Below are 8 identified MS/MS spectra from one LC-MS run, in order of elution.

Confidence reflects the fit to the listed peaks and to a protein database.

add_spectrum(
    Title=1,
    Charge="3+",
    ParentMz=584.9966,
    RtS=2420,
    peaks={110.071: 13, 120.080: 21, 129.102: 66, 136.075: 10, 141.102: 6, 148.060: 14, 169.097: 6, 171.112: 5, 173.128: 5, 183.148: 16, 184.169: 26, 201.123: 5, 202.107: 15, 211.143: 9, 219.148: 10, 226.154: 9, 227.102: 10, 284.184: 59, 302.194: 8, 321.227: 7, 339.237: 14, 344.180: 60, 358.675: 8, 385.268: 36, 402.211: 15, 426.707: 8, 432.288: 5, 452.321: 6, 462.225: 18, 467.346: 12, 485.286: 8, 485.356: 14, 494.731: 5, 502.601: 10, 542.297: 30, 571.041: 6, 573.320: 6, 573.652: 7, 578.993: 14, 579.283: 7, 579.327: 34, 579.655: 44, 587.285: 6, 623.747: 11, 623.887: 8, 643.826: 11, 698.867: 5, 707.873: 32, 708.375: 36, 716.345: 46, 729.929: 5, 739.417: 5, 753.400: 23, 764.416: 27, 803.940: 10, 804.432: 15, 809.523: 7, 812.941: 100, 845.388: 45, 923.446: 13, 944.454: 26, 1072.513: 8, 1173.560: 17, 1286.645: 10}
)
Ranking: {"KPIKLTQVEHRAGFE": 0.99}
Marked peaks:
148.060,y1
579.283,y5
716.345,y6
358.675,y6++
845.388,y7
944.454,y8
1072.513,y9
1173.560,y10
587.285,y10++
1286.645,y11
643.826,y11++
707.873,y12++
764.416,y13++
812.941,y14++
542.297,y14+++
226.154,b2
339.237,b3
809.523,b7
729.929,b13++
698.867,y12-H2O++
803.940,y14-H2O++
804.432,y14-NH3++
321.227,b3-H2O
578.993,p-H2O+++
183.148,internal PI-CO
211.143,internal PI
452.321,internal PIKL
110.071,imm(H)
120.080,imm(F)
708.375,y12++ M+1

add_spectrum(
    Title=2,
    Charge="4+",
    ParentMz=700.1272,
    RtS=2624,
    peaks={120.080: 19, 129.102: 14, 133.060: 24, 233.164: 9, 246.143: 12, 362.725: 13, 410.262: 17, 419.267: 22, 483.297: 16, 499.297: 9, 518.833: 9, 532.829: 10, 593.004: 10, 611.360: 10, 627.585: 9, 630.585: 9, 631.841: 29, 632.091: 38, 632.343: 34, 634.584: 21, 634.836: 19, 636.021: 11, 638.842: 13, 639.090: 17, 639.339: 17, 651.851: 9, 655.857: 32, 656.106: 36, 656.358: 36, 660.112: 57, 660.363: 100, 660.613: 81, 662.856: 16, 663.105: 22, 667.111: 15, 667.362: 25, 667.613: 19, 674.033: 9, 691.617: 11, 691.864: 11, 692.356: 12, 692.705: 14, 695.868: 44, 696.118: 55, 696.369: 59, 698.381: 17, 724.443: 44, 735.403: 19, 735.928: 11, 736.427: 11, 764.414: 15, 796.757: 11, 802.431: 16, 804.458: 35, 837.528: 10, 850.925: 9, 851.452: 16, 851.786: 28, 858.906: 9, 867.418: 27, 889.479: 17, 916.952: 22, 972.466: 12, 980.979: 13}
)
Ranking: {"IQRTPKIQVYSRHPAENGKSNFLN": 0.99}
Marked peaks:
133.060,y1
246.143,y2
867.418,y15++
916.952,y16++
980.979,y17++
499.297,b4
724.443,b6
362.725,b6++
837.528,b7
419.267,b7++
483.297,b8++
532.829,b9++
735.928,b12++
804.458,b13++
692.705,b18+++
735.403,b19+++
764.414,b20+++
802.431,b21+++
851.452,b22+++
858.906,y15-NH3++
972.466,y17-NH3++
410.262,b7-H2O++
695.868,p-NH3++++
120.080,imm(F)
696.118,p-NH3++++ M+1
696.369,p-NH3++++ M+2
736.427,b12++ M+1
851.786,b22+++ M+1

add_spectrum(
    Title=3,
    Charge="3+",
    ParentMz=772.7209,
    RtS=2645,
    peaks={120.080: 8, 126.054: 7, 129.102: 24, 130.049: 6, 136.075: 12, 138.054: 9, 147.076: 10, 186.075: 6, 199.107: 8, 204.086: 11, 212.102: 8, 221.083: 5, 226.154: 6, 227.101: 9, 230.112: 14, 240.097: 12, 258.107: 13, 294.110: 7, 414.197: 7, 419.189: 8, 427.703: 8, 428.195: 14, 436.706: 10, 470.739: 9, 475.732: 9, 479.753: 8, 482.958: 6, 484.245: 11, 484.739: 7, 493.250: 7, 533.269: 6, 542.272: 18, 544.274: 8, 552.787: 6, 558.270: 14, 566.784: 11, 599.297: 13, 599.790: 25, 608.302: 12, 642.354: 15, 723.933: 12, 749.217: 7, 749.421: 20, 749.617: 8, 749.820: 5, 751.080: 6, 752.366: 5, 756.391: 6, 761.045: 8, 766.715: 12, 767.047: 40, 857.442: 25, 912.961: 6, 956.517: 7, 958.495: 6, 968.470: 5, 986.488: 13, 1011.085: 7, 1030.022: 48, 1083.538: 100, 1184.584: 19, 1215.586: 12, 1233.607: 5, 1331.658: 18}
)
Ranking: {"QEPHRHSIFTPETNPRAGLE": 0.99}
Marked peaks:
642.354,y6
756.391,y7
857.442,y8
986.488,y9
1083.538,y10
542.272,y10++
1184.584,y11
1331.658,y12
912.961,y16++
1030.022,y18++
258.107,b2
436.706,b7++
493.250,b8++
566.784,b9++
1233.607,b10
130.049,y1-H2O
533.269,y10-H2O++
240.097,b2-H2O
427.703,b7-H2O++
428.195,b7-NH3++
968.470,b8-NH3
484.245,b8-H2O++
484.739,b8-NH3++
558.270,b9-NH3++
1215.586,b10-H2O
608.302,b10-H2O++
230.112,a2
766.715,p-H2O+++
767.047,p-NH3+++
199.107,internal TP
212.102,internal NP
227.101,internal EP
120.080,imm(F)

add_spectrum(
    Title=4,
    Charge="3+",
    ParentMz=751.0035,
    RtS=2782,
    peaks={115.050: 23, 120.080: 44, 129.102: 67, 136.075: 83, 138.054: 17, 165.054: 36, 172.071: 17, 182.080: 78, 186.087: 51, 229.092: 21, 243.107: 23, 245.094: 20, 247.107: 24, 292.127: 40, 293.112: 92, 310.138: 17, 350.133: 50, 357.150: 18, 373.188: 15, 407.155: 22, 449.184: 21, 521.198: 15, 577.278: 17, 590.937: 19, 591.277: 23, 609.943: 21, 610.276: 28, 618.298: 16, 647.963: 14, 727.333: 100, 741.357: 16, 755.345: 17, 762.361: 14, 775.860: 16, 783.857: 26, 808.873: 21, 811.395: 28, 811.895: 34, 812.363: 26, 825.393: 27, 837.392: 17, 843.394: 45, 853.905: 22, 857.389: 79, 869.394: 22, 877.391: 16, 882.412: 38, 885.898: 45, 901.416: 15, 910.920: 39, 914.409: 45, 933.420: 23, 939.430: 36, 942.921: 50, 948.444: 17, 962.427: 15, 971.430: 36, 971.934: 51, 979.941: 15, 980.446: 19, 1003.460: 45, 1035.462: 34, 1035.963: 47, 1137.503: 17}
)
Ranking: {"FGPM[Oxidation]KGGNFGGRSSGPYGGGGQY": 0.90}
Marked peaks:
182.080,y1
310.138,y2
449.184,b4
577.278,b5
727.333,b15++
775.860,b16++
857.389,b17++
885.898,b18++
914.409,b19++
942.921,b20++
971.430,b21++
1035.462,b22++
292.127,y2-H2O
293.112,y2-NH3
350.133,y3-NH3
407.155,y4-NH3
521.198,y6-NH3
877.391,b18-NH3++
962.427,b21-H2O++
115.050,internal GG
172.071,internal GN
186.087,internal GQ
229.092,internal GGN
243.107,internal GGQ
245.094,internal PM[Oxidation]
373.188,internal PM[Oxidation]K
120.080,imm(F)
136.075,imm(Y)
971.934,b21++ M+1
1035.963,b22++ M+1

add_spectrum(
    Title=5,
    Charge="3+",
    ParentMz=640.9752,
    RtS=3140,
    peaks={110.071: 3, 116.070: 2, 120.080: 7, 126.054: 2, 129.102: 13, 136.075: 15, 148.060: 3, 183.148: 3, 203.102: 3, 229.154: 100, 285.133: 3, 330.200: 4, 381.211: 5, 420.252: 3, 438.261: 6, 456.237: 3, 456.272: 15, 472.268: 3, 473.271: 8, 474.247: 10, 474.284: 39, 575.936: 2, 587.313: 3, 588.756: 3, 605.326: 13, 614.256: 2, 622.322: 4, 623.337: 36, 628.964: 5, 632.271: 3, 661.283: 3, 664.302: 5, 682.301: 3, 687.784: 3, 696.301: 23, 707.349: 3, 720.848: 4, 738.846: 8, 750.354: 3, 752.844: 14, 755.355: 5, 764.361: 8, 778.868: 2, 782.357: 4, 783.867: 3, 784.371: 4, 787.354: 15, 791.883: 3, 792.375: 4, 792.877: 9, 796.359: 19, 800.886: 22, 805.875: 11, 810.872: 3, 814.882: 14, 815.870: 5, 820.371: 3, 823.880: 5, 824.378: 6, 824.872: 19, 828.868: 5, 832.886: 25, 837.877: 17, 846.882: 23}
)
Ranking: {"RRDSYYM[Oxidation]TSSQLSTPL": 0.90}
Marked peaks:
229.154,y2
330.200,y3
588.756,b9++
632.271,b10++
696.301,b11++
752.844,b12++
796.359,b13++
846.882,b14++
687.784,b11-NH3++
787.354,b13-H2O++
837.877,b14-H2O++
136.075,imm(Y)

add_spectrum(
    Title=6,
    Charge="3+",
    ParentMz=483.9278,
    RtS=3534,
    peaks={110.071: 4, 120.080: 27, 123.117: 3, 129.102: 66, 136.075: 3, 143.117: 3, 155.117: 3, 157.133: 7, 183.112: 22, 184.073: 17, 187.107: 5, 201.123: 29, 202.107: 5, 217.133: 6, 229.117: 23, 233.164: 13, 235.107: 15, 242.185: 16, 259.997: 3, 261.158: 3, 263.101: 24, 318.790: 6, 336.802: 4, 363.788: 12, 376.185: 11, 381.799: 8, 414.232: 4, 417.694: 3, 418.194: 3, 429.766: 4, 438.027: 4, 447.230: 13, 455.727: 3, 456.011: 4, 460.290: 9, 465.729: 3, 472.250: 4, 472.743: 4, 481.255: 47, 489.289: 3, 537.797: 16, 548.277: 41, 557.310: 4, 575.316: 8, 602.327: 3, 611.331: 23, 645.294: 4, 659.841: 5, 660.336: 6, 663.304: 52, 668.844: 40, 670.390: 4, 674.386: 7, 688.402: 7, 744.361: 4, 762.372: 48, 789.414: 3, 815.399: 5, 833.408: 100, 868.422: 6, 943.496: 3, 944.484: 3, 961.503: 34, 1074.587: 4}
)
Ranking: {"LDFLKAVDTNRAS": 0.99}
Marked peaks:
447.230,y4
548.277,y5
663.304,y6
762.372,y7
833.408,y8
961.503,y9
481.255,y9++
1074.587,y10
537.797,y10++
611.331,y11++
668.844,y12++
229.117,b2
376.185,b3
688.402,b6
645.294,y6-H2O
744.361,y7-H2O
815.399,y8-H2O
943.496,y9-H2O
944.484,y9-NH3
472.250,y9-H2O++
472.743,y9-NH3++
602.327,y11-H2O++
659.841,y12-H2O++
660.336,y12-NH3++
670.390,b6-H2O
201.123,a2
233.164,internal FL-CO
235.107,internal DF-CO
242.185,internal LK
261.158,internal FL
263.101,internal DF
414.232,internal KAVD
460.290,internal FLKA
120.080,imm(F)

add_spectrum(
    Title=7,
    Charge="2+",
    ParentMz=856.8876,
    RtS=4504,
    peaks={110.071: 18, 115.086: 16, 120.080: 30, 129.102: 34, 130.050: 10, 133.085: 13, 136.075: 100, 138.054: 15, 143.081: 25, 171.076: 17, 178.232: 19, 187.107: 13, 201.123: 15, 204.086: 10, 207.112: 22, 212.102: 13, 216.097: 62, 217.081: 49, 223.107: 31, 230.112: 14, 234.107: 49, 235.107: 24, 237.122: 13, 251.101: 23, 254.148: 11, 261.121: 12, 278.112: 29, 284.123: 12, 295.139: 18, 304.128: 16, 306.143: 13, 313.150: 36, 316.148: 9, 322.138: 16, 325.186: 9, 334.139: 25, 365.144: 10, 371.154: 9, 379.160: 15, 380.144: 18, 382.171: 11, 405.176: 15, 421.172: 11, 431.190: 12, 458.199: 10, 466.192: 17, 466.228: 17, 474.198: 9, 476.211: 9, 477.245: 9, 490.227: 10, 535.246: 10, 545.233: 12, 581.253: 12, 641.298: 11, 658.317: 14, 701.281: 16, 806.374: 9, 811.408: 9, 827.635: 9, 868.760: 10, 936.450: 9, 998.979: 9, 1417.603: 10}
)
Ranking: {"AASTYSIDSVSFSYNT": 0.90}
Marked peaks:
234.107,y2
143.081,b2
230.112,b3
581.253,b6
216.097,y2-H2O
217.081,y2-NH3
379.160,y3-H2O
380.144,y3-NH3
466.192,y4-H2O
701.281,y6-NH3
212.102,b3-H2O
313.150,b4-H2O
476.211,b5-H2O
115.086,a2
187.107,internal SV
201.123,internal SI
207.112,internal SF-CO
223.107,internal YS-CO
235.107,internal SF
251.101,internal YS
278.112,internal YN
304.128,internal SFS-H2O
316.148,internal SID
322.138,internal SFS
365.144,internal SYN
120.080,imm(F)
136.075,imm(Y)

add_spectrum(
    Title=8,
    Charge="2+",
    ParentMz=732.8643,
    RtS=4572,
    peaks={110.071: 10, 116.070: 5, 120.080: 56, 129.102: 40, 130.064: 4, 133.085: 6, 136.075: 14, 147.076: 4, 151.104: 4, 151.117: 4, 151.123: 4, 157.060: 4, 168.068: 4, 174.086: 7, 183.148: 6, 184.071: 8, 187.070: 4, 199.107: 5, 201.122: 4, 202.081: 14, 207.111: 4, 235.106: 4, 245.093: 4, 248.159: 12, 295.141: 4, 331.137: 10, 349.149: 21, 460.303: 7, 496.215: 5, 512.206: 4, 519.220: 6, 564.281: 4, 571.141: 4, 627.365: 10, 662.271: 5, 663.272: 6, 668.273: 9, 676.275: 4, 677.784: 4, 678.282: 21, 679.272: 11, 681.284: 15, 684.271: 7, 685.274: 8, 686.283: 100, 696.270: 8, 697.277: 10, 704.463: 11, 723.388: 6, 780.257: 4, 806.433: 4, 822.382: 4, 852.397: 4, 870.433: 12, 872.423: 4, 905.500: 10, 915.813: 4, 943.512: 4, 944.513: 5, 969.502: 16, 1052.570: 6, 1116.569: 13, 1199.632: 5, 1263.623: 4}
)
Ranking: {"NSFFVM[Oxidation]TNFLKT": 0.90}
Marked peaks:
248.159,y2
870.433,y7
969.502,y8
1116.569,y9
202.081,b2
349.149,b3
496.215,b4
806.433,y7-CH4SO
905.500,y8-CH4SO
1052.570,y9-CH4SO
1199.632,y10-CH4SO
184.071,b2-H2O
331.137,b3-H2O
174.086,a2
120.080,imm(F)

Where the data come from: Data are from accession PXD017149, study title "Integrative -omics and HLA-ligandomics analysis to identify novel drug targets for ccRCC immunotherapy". The analysed material came from Homo sapiens. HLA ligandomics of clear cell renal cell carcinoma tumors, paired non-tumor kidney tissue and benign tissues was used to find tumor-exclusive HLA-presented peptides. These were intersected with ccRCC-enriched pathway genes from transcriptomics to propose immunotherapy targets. The sample: material: tumor tissue; clinical group: clear cell renal cell carcinoma; extract: HLA class II peptides (Tü39 and L243 immunoprecipitation). Data were acquired on peptides that had not been treated with a protease. The mass spectrometer used was LTQ Orbitrap, with HCD as the fragmentation method.